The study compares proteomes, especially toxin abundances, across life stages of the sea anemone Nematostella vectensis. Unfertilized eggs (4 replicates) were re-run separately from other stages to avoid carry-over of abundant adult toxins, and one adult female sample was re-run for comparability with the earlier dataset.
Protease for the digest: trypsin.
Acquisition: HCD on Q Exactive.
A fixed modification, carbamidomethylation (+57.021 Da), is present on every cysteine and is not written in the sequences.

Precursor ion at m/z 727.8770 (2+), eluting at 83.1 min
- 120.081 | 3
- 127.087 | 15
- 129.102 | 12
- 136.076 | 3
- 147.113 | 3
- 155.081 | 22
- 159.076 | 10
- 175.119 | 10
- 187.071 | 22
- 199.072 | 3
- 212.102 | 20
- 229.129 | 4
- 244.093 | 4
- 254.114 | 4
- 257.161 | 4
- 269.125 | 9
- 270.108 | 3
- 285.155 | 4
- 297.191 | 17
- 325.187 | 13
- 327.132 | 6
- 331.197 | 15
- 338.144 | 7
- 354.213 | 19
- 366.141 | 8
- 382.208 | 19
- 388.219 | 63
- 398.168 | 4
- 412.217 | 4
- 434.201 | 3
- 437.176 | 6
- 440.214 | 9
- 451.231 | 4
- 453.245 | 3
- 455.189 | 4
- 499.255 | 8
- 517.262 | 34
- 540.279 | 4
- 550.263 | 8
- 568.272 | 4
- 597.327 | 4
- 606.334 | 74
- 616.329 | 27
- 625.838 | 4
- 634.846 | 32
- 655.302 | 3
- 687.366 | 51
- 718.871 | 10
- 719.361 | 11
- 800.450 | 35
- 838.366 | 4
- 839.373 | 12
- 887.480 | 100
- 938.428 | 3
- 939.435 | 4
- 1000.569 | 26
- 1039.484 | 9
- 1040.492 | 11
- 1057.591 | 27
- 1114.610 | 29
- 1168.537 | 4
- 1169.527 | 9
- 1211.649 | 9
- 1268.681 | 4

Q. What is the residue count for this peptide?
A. Number of residues: 16.

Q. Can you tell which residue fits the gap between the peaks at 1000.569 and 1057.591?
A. The observed gap, 57.022, agrees with the residue mass of glycine (G), 57.021.

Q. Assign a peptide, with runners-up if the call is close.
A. DAGPGGLSLAVEGPSK (near certain)

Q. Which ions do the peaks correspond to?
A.
  127.09 internal GP-CO
  129.10 y1-H2O
  147.11 y1
  155.08 internal GP
  159.08 a2
  187.07 b2
  212.10 internal GPG
  244.09 b3
  269.13 internal GPGG
  325.19 internal PGGL
  331.20 y3
  388.22 y4
  398.17 b5
  412.22 internal PGGLS
  437.18 b6-H2O
  455.19 b6
  499.26 y5-H2O
  517.26 y5
  540.28 a7
  550.26 b7-H2O
  568.27 b7
  597.33 y13-H2O++
  606.33 y13++
  616.33 y6
  625.84 y14-H2O++
  634.85 y14++
  655.30 b8
  687.37 y7
  718.87 precursor-H2O++
  719.36 precursor-NH3++
  800.45 y8
  887.48 y9
  1000.57 y10
  1057.59 y11
  1114.61 y12
  1268.68 y14

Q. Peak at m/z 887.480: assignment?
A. Identity of m/z 887.480: y9 - the last 9 residues (SLAVEGPSK), charge 1+.